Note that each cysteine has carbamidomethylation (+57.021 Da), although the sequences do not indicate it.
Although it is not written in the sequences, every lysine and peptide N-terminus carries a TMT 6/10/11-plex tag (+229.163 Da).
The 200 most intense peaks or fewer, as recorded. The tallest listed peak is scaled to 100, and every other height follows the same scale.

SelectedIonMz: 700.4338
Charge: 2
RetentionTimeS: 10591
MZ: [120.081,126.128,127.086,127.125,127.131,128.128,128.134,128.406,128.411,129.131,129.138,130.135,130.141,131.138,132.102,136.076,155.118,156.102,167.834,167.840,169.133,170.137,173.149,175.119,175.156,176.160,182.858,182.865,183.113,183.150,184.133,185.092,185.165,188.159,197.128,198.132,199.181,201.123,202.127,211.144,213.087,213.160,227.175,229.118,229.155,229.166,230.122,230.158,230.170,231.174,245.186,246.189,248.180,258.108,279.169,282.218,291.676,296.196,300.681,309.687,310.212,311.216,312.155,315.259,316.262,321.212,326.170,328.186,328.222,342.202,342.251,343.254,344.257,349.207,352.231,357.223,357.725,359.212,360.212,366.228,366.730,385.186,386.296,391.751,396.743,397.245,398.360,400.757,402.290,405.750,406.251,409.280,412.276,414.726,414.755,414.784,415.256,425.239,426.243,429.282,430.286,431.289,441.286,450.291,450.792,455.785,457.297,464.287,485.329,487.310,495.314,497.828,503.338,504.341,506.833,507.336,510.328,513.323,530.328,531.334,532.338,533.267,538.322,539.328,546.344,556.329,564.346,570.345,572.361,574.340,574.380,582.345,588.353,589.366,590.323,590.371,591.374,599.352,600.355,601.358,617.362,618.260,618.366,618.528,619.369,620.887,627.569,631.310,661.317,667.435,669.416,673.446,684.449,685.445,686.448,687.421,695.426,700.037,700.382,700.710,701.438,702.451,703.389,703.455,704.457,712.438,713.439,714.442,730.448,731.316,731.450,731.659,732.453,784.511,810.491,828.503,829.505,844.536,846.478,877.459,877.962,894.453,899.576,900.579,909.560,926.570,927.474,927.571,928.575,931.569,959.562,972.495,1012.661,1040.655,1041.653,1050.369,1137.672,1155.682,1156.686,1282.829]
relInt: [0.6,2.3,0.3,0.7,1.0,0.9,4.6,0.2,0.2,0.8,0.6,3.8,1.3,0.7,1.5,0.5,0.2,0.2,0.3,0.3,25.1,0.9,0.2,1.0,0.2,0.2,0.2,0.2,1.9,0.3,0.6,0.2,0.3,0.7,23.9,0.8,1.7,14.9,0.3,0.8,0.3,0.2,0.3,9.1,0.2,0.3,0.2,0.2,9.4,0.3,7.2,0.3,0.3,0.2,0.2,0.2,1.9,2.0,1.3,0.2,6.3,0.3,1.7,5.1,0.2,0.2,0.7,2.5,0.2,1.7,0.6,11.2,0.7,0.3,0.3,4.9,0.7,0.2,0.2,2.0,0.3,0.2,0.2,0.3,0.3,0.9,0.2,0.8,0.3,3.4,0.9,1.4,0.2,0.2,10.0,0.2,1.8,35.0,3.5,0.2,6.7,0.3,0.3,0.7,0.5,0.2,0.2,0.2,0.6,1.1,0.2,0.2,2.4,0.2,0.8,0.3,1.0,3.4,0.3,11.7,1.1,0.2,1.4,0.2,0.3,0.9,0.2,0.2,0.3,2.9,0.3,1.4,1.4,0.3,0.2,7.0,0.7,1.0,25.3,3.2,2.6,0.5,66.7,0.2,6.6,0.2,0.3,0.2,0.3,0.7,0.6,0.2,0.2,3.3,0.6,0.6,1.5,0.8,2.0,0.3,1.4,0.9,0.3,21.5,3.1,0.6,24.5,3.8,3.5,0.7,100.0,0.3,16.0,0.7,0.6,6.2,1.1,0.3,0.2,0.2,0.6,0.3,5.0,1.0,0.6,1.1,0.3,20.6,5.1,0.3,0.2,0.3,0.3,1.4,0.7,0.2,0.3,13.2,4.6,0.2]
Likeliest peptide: ISTSLPVLDLI
Confidence: very strong
Measured neutral mass: 1398.853 Da
Peptide ends: one end was not made by the enzyme
Order not shown by the fragments: none
Fragment assignments: 731.450 (b5), 618.366 (b4), 425.239 (int(PVLD)), 600.355 (b4-H2O), 169.133 (int(PV-CO)), 713.439 (b5-H2O), 197.128 (int(PV)), 703.455 (a5), 927.571 (b7), 732.453 (b5 isotope), 201.123 (int(SL)), 1155.682 (b9), 531.334 (b3), 343.254 (b1), 230.170 (intact tag), 229.118 (int(LD)), 245.186 (y2), 590.371 (a4), 430.286 (b2), 619.369 (b4 isotope), 310.212 (int(LPV)), 828.503 (b6), 928.575 (b7 isotope), 315.259 (a1), 899.576 (a7), 1156.686 (b9 isotope), 128.134 (reporter), 130.135 (reporter), 714.442 (b5-H2O isotope), 426.243 (int(PVLD) isotope), 513.323 (b3-H2O), 601.358 (b4-H2O isotope), 704.457 (a5 isotope), 328.186 (int(VLD)), 503.338 (a3), 126.128 (reporter), 183.113 (int(SL-H2O)), 342.202 (y3-H2O), 132.102 (y1), 538.322 (int(PVLDL)), 1040.655 (b8), 130.141 (reporter), 829.505 (b6 isotope), 532.338 (b3 isotope), 127.131 (reporter), 900.579 (a7 isotope), 128.128 (reporter), 170.137 (int(PV-CO) isotope), 397.245 (int(SLPV)), 198.132 (int(PV) isotope), 211.144 (int(LP)), 129.131 (reporter), 127.125 (reporter), 591.374 (a4 isotope), 1041.653 (b8 isotope), 344.257 (b1 isotope), 131.138 (reporter), 810.491 (b6-H2O), 669.416 (y6), 129.138 (reporter), 909.560 (b7-H2O), 185.165 (int(VL-CO)), 1137.672 (b9-H2O), 431.289 (b2 isotope), 311.216 (int(LPV) isotope), 202.127 (int(SL) isotope), 227.175 (y2-H2O), 246.189 (y2 isotope), 402.290 (a2), 183.150 (int(LP-CO)), 1012.661 (a8), 572.361 (y5), 231.174 (intact tag isotope), 412.276 (b2-H2O), 539.328 (int(PVLDL) isotope), 230.122 (int(LD) isotope), 213.160 (int(VL)), 316.262 (a1 isotope), 504.341 (a3 isotope)

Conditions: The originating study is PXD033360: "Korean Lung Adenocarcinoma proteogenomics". The sample was obtained from Homo sapiens. Experimental condition: material: lung tissue; clinical group: never-smoker lung adenocarcinoma without EGFR or ALK alteration; extract: tryptic peptides, high-pH reversed-phase fraction, global proteome; fraction: 10. Digest: trypsin. Instrument: Q Exactive; fragmentation: HCD.